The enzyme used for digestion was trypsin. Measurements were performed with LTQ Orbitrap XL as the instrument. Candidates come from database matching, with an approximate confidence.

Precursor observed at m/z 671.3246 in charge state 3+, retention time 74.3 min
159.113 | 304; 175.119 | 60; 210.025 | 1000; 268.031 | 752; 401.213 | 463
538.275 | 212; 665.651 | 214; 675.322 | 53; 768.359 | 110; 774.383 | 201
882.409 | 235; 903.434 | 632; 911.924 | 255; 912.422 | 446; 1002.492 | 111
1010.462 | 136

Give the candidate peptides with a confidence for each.
RGWSTSVEVQNTEHPER, 99%

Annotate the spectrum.
175.119 y1, 401.213 y3, 538.275 y4, 665.651 p-NH3^3, 675.322 b6, 768.359 y6, 774.383 b7, 882.409 y7, 903.434 b8, 1002.492 b9, 1010.462 y8

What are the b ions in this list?
b6, b7, b8 and b9.

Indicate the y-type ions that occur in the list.
y1, y3, y4, y6, y7 and y8.